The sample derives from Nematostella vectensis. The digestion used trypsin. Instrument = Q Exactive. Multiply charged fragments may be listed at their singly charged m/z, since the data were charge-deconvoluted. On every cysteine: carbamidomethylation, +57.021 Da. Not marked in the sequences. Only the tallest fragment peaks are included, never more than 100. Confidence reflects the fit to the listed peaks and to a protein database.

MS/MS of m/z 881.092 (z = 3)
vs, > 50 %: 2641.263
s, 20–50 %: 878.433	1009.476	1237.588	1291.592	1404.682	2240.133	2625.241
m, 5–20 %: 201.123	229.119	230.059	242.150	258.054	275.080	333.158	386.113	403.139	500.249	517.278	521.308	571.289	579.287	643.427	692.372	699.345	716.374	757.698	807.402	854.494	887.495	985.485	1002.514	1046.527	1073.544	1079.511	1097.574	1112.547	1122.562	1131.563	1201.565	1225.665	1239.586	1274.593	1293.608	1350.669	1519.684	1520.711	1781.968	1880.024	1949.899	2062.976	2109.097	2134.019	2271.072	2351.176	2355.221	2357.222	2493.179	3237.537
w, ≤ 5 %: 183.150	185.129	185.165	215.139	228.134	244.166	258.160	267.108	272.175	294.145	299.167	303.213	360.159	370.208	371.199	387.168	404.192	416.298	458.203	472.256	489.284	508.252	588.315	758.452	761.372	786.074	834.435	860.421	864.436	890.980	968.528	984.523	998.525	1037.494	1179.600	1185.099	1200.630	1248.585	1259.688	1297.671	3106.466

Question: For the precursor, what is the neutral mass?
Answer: The neutral mass is 2640.254 Da, from (m/z − 1.00728) × 3.

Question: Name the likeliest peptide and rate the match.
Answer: LQEHAIDAMLDLCEDEDNLLRK
Estimated probability: 99%

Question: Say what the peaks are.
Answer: 185.13: int(AI), 201.12: int(ID-CO), 228.13: int(NL), 229.12: int(ID), 242.15: b2, 267.11: int(EH), 303.21: y2, 360.16: int(MLD), 416.30: y3, 508.25: b4, 579.29: b5, 643.43: y5, 692.37: b6, 757.70: y19+++, 758.45: y6, 807.40: b7, 860.42: b8-H2O, 878.43: b8, 887.50: y7, 985.49: y8-NH3, 1002.51: y8, 1009.48: b9, 1122.56: b10, 1131.56: y9, 1237.59: b11, 1291.59: y10, 1350.67: b12, 1404.68: y11, 1949.90: y16, 2062.98: y17, 2134.02: y18, 2271.07: y19, 2641.26: p